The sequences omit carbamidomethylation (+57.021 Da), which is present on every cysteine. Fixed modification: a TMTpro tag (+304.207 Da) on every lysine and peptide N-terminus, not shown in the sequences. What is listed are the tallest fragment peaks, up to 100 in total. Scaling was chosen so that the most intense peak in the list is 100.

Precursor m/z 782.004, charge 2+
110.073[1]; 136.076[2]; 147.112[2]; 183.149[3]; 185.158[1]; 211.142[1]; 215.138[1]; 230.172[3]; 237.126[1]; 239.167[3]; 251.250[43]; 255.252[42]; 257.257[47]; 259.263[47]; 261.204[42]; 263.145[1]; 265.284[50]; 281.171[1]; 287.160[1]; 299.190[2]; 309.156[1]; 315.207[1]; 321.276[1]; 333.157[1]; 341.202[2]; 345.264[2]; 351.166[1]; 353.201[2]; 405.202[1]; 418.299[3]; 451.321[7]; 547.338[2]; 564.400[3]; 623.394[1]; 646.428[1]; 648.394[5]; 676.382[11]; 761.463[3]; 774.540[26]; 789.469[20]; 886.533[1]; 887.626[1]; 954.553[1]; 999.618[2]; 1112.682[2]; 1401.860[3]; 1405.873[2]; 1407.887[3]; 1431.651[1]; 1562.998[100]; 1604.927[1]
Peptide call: LEEIPLIK
Chance of being right: 0.99
Theoretical neutral mass: 1561.9940 Da | Intensity explained: 36% | Taxon: Cricetulus griseus | Neutral mass: 1561.993 Da | Order not fixed by the main ion series: none
Matched peaks: 418.299 (b1), 451.321 (y1), 547.338 (b2), 564.400 (y2), 648.394 (a3), 676.382 (b3), 774.540 (y4), 789.469 (b4), 886.533 (b5), 887.626 (y5), 999.618 (b6), 1112.682 (b7), 1562.998 (p)

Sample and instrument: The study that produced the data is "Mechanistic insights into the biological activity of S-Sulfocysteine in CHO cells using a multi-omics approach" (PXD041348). Sample source (organism): Cricetulus griseus. Conditions of this sample: run type: fraction series; strain: CHO-K1 GS; material: cells; extract: tryptic peptides, high pH reversed-phase fraction; fraction: fraction 3. Protein cleavage by trypsin. These spectra were measured on timsTOF Pro.